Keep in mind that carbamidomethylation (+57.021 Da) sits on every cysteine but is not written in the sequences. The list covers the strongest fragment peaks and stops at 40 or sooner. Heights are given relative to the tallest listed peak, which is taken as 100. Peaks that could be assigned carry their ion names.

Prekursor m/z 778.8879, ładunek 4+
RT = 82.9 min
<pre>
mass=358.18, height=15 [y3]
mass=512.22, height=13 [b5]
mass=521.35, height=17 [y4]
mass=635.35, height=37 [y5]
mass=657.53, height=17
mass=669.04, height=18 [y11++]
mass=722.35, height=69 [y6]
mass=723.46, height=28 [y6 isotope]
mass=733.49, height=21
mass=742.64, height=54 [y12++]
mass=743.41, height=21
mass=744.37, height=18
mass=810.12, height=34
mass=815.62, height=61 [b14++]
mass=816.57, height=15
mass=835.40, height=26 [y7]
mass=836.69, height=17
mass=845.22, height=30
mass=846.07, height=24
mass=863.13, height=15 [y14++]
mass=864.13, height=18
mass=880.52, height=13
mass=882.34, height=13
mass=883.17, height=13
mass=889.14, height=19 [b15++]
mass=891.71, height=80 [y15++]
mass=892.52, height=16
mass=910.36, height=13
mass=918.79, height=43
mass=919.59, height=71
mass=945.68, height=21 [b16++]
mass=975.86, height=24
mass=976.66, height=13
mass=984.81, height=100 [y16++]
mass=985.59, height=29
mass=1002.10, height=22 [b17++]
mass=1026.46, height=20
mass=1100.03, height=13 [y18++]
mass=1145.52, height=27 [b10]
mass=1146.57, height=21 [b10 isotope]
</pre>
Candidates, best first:
* LLTALNECTEWGQIFILDCLSNYNPK (highly likely)
Elemental formula: C139H214N34O43S2
Theoretical neutral mass: 3111.5045 Da
Share of listed intensity explained: 58%
Cleavages seen: 14 of 25
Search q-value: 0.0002
Observed mass: 3111.522 Da
Residues the ladder does not order: L1-L5, N6-C8, T9-E10, Q13-I14, D18-C19, N24-K26

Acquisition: The study's record names Mus musculus and Rattus norvegicus. For digestion, trypsin was used. Fragmentation by CID. Fragment masses are of low resolution, good to about 0.5 m/z.